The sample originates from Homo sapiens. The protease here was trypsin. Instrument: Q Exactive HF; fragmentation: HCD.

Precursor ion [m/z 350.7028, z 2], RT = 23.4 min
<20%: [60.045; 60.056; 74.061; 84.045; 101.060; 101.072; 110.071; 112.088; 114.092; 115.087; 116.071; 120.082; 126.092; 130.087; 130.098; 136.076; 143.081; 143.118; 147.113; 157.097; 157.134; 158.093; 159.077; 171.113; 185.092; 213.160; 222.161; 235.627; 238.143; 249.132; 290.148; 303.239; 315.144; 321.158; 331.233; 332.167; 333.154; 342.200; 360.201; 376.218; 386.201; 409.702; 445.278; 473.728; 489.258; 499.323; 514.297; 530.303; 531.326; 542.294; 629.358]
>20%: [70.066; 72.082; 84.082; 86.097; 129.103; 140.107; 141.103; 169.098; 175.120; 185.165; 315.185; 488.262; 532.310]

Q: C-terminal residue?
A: Lysine (K).

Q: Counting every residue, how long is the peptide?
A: The peptide has 7 residues.

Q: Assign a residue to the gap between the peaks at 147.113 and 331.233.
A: Gap 184.120: lysine (K) with propionylation, residue mass 184.121.

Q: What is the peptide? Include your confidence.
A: APSGGK[Propionyl]K - good

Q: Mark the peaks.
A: 147.113 y1, 331.233 y2, 445.278 y4, 532.310 y5, 629.358 y6, 315.185 y6++, 169.098 b2, 129.103 y1-H2O, 130.087 y1-NH3, 514.297 y5-H2O, 141.103 a2, 60.045 Imm-S, 70.066 Imm-P, 84.082 Imm-K-NH3

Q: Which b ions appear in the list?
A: b2.

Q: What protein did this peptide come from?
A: Histone H2AX (H2AX, P16104), residues 129 to 135.

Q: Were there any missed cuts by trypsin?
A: Missed cleavages: none.